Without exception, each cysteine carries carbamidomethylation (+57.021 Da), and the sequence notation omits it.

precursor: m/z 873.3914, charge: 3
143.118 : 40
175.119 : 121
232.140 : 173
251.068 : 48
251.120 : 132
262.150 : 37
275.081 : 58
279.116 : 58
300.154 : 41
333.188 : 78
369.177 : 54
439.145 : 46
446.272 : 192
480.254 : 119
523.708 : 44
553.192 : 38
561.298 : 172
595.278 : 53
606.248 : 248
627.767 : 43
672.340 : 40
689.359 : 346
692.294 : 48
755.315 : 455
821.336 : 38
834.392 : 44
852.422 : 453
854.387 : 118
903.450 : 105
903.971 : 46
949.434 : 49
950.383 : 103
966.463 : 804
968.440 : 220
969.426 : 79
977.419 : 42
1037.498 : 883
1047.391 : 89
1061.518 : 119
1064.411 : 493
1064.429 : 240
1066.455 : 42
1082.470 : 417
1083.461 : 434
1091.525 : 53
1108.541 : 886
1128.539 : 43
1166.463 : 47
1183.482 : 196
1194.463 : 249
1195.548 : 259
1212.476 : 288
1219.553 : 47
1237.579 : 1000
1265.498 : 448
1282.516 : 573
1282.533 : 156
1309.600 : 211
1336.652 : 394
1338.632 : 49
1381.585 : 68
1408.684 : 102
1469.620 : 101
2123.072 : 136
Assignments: 175.119 -> y1, 232.140 -> y2, 300.154 -> int AVE, 446.272 -> y4, 523.708 -> b8-H2O++, 561.298 -> y5, 606.248 -> b9++, 672.340 -> y6-NH3, 689.359 -> y6, 692.294 -> b5, 821.336 -> b6, 852.422 -> y7, 949.434 -> y8-NH3, 950.383 -> b7, 966.463 -> y8, 1037.498 -> y9, 1047.391 -> b8-NH3, 1064.411 -> b8, 1091.525 -> y10-NH3, 1108.541 -> y10, 1194.463 -> b9-NH3, 1219.553 -> y11-H2O, 1237.579 -> y11, 1265.498 -> b10-NH3, 1282.516 -> b10, 1336.652 -> y12, 1381.585 -> b11
Candidates:
1) QMREM(ox)EENFAVEAANYQDTIGR (uncertain)
2) QM(ox)REMEENFAVEAANYQDTIGR (uncertain)
Species: Homo sapiens
Precursor neutral mass: 2617.152 Da

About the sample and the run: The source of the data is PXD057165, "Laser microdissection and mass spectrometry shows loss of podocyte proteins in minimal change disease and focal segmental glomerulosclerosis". The material is from Homo sapiens. Recorded for this sample: material: kidney glomeruli (laser-microdissected, FFPE biopsy); clinical group: membranous nephropathy. Peptides were generated by digestion with trypsin. Data acquired on Q Exactive.